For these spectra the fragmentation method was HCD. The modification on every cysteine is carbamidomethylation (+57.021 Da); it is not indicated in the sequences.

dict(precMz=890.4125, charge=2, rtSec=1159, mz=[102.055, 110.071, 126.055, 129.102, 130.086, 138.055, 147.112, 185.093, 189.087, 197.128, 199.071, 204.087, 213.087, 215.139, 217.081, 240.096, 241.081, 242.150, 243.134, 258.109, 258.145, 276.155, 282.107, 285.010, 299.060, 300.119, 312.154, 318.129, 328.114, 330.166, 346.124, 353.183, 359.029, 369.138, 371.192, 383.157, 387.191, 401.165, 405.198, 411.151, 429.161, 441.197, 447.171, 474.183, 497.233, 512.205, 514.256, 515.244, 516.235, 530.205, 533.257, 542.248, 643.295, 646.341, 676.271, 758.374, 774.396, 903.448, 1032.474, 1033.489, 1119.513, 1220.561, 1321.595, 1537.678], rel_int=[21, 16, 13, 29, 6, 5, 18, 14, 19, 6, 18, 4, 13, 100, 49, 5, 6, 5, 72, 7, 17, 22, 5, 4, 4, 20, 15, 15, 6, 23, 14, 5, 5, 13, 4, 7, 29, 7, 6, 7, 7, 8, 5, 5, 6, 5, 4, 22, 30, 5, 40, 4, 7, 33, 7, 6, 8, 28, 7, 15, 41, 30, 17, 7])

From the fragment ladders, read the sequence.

The neutral mass calculated from the precursor m/z 890.4125 and charge 2+ is 1778.810 Da.

y series, read from the C-terminus, starting from water plus a proton (19.018):
y1 147.112: +128.094 = K
y2 276.155: +129.043 = E
y3 405.198: +129.043 = E
y4 533.257: +128.059 = Q
y5 646.341: +113.084 = L/I
y6 774.396: +128.055 = Q
y7 903.448: +129.052 = E
y8 1032.474: +129.026 = E
y9 1119.513: +87.039 = S
y10 1220.561: +101.048 = T
y11 1321.595: +101.034 = T
y13 1537.678: +216.083 = a mass that would fit D + T, or E + S
Remainder from the last y ion to MH+: 242.14 = a mass that would fit E + L/I, or K + N

b ions read from the N-terminal end; the starting point is a proton (1.007):
b2 243.134: +242.127 = a mass that would fit E + L/I, or K + N
b3 330.166: +87.032 = S

From b 330.166, y 1321.595 and the neutral mass: 129.06 = E

These singly charged ions give only part of the sequence: (242.127 Da)SETTSEEQLQEEK. Leu and Ile weigh the same, so both are written L.

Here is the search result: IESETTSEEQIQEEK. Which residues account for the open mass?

IE weighs 242.127, for the gap of 242.127.
Total: 1778.806 Da calculated, 1778.810 Da from the precursor.

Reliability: 0.99
Peak labels: a2 at 215.139; b2 at 243.134; internal ES at 217.081; y9 at 1119.513; y4 at 533.257; y5 at 646.341; y4-NH3 at 516.235; y10 at 1220.561; y3-H2O at 387.191; y1-H2O at 129.102; y7 at 903.448; b3 at 330.166; y2 at 276.155; y4-H2O at 515.244; imm(E) at 102.055; internal SET-H2O at 300.119; internal TS at 189.087; internal ES-H2O at 199.071; y1 at 147.112; y2-H2O at 258.145; y11 at 1321.595; b3-H2O at 312.154; internal SET at 318.129; internal ESE at 346.124; y6 at 774.396; b4-H2O at 441.197; internal EQ at 258.109; y8 at 1032.474; b6-H2O at 643.295; y13 at 1537.678; y1-NH3 at 130.086; internal ESE-H2O at 328.114; y3 at 405.198; internal EQ-H2O at 240.096; internal EQI-H2O at 353.183; internal SEEQ at 474.183; internal ESET at 447.171; internal QI at 242.150; b5-H2O at 542.248; internal EQI at 371.192